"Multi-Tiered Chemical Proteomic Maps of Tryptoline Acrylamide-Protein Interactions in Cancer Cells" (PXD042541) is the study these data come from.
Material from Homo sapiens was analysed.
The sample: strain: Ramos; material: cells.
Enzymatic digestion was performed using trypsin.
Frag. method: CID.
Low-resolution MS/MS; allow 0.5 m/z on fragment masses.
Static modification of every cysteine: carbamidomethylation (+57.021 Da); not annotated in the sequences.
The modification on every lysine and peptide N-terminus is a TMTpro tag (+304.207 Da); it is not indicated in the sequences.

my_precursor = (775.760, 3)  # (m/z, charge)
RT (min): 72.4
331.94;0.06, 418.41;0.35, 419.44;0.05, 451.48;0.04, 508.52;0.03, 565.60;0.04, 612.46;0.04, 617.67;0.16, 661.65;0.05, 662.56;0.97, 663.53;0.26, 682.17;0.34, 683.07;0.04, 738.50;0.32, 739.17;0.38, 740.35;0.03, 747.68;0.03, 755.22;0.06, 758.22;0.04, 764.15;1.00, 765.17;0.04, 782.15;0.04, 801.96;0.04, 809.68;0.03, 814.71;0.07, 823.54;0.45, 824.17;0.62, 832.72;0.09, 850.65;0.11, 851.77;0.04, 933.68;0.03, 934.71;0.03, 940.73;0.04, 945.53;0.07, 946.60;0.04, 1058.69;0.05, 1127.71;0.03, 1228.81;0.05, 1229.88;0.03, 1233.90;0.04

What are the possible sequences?
LPPYSAGDGAELSTPGGK
P(correct): 99%
Not ruled out: none

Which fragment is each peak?
y4^2 at 331.94, b1 at 418.41, b1 13C at 419.44, y1 at 451.48, y2 at 508.52, y3 at 565.60, b3 at 612.46, b10^2 at 617.67, y4 at 662.56, y4 13C at 663.53, b11^2 at 682.17, b12^2 at 738.50, b13^2 at 782.15, b14-H2O^2 at 823.54, b14^2 at 832.72, y6 at 850.65, y6 13C at 851.77, b6 at 933.68, b10 at 1233.90

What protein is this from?
Ribosomal oxygenase 2 (RIOX2, Q8IUF8), residues 339 to 356.

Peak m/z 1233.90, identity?
The ion b10 gives the peak at m/z 1233.90; it corresponds to the first 10 residues (LPPYSAGDGA), charge 1+.

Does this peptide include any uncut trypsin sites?
None were missed.

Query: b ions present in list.
b1, b3, b6, b10, b11, b12, b13 and b14.